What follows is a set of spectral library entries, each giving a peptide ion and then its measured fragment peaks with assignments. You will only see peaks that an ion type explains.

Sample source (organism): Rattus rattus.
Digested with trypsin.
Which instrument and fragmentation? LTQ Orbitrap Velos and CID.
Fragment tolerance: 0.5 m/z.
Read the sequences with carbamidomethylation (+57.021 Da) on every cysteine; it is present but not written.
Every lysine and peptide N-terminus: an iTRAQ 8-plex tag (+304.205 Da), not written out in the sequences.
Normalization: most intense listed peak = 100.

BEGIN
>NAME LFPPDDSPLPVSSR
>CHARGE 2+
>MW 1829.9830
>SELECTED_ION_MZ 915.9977
mz                 relative abundance label
========================================================
349.40             4.1                y3
390.47             6.5                a1
418.38             51.4               b1
419.40             5.0                b1+i
565.33             60.8               b2
566.50             12.2               b2+i
755.54             4.4                y7
842.59             82.1               y8
843.61             27.8               y8+i
874.63             10.0               b5
875.71             5.6                b5+i
957.66             21.2               y9
958.64             9.4                y9+i
989.58             23.9               b6
990.67             11.9               b6+i
1169.73            9.1                y11
1170.74            6.2                y11+i
1248.76            4.8                y12-H2O
1266.77            100.0              y12
1267.74            68.2               y12+i
1413.84            25.7               y13
END
P(correct): 0.99

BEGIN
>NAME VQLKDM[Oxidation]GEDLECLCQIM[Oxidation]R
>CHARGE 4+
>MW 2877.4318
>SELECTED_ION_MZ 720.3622
mz                 relative abundance label
========================================================
322.19             21.0               y2
404.36             22.7               b1
435.29             19.7               y3
498.73             13.3               y7(2+)
539.39             31.2               b4(2+)
563.32             45.6               y4
564.26             16.3               y4+i
597.01             12.7               b5(2+)
628.43             16.5               b3-NH3
723.34             16.3               y5
763.65             29.2               b8(2+)
821.13             77.1               b9(2+)
836.47             38.4               y6
837.52             15.4               y6+i
877.42             34.3               b10(2+)
942.26             100.0              b11(2+)
996.49             31.6               y7
997.53             18.3               y7+i
1022.22            65.9               b12(2+)
1078.50            28.8               b13(2+)
1222.85            12.9               b15(2+)
END
P(correct): 0.99

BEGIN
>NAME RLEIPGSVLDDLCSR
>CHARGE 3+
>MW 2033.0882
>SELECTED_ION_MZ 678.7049
mz                 relative abundance label
========================================================
352.34             27.6               b3(2+)
408.80             11.4               b4(2+)
422.15             10.9               y3
457.49             10.9               b5(2+)
485.90             15.6               b6(2+)
520.45             43.6               b7-H2O(2+)
529.37             49.7               b7(2+)
535.32             82.0               y4
536.30             10.1               y4+i
579.00             42.9               b8(2+)
610.07             28.6               y11(2+)
635.46             13.9               b9(2+)
650.41             67.0               y5
651.42             19.3               y5+i
692.99             17.0               b10(2+)
703.53             45.8               b3
750.63             55.7               b11(2+)
765.42             100.0              y6
766.42             20.9               y6+i
816.64             77.1               b4
817.64             22.4               b4+i
878.51             86.9               y7
879.52             22.7               y7+i
977.54             14.5               y8
1039.71            16.1               b7-H2O
1057.72            13.0               b7
1121.63            14.8               y10
1156.76            11.4               b8
1218.68            15.9               y11
END
P(correct): 0.99